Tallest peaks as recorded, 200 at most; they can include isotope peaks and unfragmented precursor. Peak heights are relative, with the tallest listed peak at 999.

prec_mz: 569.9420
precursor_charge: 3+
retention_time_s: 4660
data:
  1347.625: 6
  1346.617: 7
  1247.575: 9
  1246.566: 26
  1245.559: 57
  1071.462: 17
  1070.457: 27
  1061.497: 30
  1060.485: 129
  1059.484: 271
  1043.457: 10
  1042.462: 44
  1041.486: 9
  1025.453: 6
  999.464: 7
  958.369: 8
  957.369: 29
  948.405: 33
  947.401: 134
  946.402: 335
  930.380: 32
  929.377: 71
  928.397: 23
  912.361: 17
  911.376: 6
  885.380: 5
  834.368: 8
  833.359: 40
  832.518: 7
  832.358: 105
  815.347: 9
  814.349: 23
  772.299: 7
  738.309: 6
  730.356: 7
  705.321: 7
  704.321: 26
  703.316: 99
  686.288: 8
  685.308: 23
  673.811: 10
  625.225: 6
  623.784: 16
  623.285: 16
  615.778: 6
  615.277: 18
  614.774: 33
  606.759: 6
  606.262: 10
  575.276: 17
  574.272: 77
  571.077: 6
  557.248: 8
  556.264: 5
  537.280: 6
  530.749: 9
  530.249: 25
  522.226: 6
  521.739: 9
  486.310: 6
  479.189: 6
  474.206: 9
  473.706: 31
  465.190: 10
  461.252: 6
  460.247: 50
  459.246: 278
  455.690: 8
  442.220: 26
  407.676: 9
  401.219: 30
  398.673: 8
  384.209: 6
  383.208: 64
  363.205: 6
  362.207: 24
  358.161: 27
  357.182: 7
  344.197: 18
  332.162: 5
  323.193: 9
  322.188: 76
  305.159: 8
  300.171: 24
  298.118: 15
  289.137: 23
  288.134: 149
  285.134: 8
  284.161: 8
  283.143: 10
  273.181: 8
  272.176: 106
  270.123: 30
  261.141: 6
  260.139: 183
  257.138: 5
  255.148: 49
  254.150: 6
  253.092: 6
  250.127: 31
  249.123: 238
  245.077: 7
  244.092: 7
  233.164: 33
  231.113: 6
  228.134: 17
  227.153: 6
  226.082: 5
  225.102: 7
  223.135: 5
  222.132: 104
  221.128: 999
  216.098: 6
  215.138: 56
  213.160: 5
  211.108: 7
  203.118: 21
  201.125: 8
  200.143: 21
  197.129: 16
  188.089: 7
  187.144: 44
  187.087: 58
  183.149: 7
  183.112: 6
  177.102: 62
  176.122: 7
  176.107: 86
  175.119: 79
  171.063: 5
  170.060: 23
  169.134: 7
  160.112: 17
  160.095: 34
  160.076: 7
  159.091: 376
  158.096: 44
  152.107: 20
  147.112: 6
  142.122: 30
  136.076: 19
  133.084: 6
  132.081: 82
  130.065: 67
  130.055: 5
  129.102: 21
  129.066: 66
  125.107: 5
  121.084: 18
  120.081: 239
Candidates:
  TFLTWLNEEDHFR (0.99)
PTMs: none; Explained intensity: 83%; Bond coverage: 11 of 12; From protein: Arginine kinase (DPMN_045310, A0A9D4I1A3); Observed mass: 1706.804 Da; Residues the ladder does not order: T1-F2
Identified fragments: 120.081 is immonium F | 121.084 is immonium F iso1 | 159.091 is immonium W | 160.095 is immonium W iso1 | 175.119 is y1 | 176.122 is y1 iso1 | 187.144 is int LT-CO | 197.129 is int LT-H2O | 215.138 is int LT | 216.098 is int NE-CO | 221.128 is a2 | 222.132 is a2 iso1 | 223.135 is a2 iso2 | 226.082 is int NE-H2O | 228.134 is int LN | 231.113 is b2-H2O | 244.092 is int NE | 245.077 is int ED | 249.123 is b2 | 250.127 is b2 iso1 | 253.092 is int DH | 257.138 is int HF-CO | 260.139 is int TW-CO | 261.141 is int TW-CO iso1 | 270.123 is int TW-H2O | 272.176 is int WL-CO | 273.181 is int WL-CO iso1 | 285.134 is int HF | 288.134 is int TW | 289.137 is int TW iso1 | 300.171 is int WL | 305.159 is y2-NH3 | 322.188 is y2 | 323.193 is y2 iso1 | 344.197 is b3-H2O | 362.207 is b3 | 383.208 is int LTW-H2O | 384.209 is int LTW-H2O iso1 | 401.219 is int LTW | 407.676 is y6-H2O(2+) | 442.220 is y3-NH3 | 459.246 is y3 | 460.247 is y3 iso1 | 461.252 is y3 iso2 | 465.190 is y7-NH3(2+) | 473.706 is y7(2+) | 474.206 is y7(2+) iso1 | 530.249 is y8(2+) | 530.749 is y8(2+) iso1 | 556.264 is y4-H2O | 557.248 is y4-NH3 | 574.272 is y4 | 575.276 is y4 iso1 | 614.774 is y9-NH3(2+) | 615.277 is y9-NH3(2+) iso1 | 615.778 is y9-NH3(2+) iso2 | 623.285 is y9(2+) | 623.784 is y9(2+) iso1 | 673.811 is y10(2+) | 685.308 is y5-H2O | 686.288 is y5-NH3 | 703.316 is y5 | 704.321 is y5 iso1 | 705.321 is y5 iso2 | 730.356 is y11(2+) | 814.349 is y6-H2O | 815.347 is y6-H2O iso1 | 832.358 is y6 | 833.359 is y6 iso1 | 834.368 is y6 iso2 | 928.397 is y7-H2O | 929.377 is y7-NH3 | 930.380 is y7-NH3 iso1 | 946.402 is y7 | 947.401 is y7 iso1 | 948.405 is y7 iso2 | 1042.462 is y8-NH3 | 1043.457 is y8-NH3 iso1 | 1059.484 is y8 | 1060.485 is y8 iso1 | 1061.497 is y8 iso2 | 1245.559 is y9 | 1246.566 is y9 iso1 | 1247.575 is y9 iso2 | 1346.617 is y10 | 1347.625 is y10 iso1

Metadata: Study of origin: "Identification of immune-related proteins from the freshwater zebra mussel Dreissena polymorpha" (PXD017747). The sample originates from Dreissena polymorpha. Peptides were produced with trypsin as the protease. Measurements were performed with Q Exactive HF as the instrument.